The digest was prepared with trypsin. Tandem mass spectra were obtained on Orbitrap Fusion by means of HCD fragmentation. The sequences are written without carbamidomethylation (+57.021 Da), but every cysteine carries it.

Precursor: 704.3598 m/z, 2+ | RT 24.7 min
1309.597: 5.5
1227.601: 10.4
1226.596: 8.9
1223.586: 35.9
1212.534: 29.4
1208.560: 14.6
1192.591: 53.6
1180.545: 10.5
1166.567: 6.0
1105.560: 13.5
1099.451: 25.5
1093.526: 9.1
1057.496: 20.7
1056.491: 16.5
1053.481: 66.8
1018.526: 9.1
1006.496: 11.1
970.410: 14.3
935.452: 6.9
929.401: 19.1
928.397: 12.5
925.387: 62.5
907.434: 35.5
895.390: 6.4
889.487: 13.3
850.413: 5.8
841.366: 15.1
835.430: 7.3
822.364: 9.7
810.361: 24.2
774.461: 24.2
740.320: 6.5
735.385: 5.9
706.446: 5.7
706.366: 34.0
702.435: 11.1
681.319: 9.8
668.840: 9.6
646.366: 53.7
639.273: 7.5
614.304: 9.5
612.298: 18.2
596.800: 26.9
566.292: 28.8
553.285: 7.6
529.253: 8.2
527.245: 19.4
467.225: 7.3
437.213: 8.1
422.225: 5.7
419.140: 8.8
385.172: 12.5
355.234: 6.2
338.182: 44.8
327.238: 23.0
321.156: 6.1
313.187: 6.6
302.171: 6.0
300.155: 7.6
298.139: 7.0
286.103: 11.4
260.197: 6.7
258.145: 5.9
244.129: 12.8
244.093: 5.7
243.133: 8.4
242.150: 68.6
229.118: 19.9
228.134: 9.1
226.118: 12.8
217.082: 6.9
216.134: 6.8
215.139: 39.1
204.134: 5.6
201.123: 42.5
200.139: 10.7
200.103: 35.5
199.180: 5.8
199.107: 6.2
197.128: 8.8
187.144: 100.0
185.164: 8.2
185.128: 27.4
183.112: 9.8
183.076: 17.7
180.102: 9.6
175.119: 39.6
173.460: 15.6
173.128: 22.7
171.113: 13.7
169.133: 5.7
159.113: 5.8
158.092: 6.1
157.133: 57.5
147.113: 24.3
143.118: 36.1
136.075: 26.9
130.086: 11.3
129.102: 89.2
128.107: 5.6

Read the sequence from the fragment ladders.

The precursor m/z of 704.3598 at charge 2+ translates to a neutral mass of 1406.705 Da.

y series read C-terminus first; origin at water plus a proton (19.018):
y1 175.119: +156.101 = R
y2 338.182: +163.063 = Y
y3 467.225: +129.043 = E
y4 566.292: +99.067 = V
y5 681.319: +115.027 = D
y6 810.361: +129.042 = E
y7 925.387: +115.026 = D
y8 1053.481: +128.094 = K
y9 1166.567: +113.086 = L/I
y10 1223.586: +57.019 = G
Final y -> MH+: 184.13 = a gap consistent with A + L/I

b series, reading in from the N-terminus, initial value a proton (1.007):
b2 185.128: +184.121 = a gap consistent with A + L/I
b3 242.150: +57.022 = G
b4 355.234: +113.084 = L/I

From these steps alone: <gap 184.121>GLKDEDVEYR. Leu and Ile weigh the same, so both are written L.

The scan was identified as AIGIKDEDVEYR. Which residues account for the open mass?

184.121 Da is AI, whose residues add up to 184.121.
Its calculated mass is 1406.704 Da, and the precursor gives 1406.705.

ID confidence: very high
Labelled peaks:
175.119 y1
338.182 y2
467.225 y3
566.292 y4
681.319 y5
810.361 y6
925.387 y7
1053.481 y8
527.245 y8++
1166.567 y9
1223.586 y10
612.298 y10++
668.840 y11++
185.128 b2
242.150 b3
355.234 b4
158.092 y1-NH3
321.156 y2-NH3
157.133 a2
327.238 a4
136.075 imm(Y)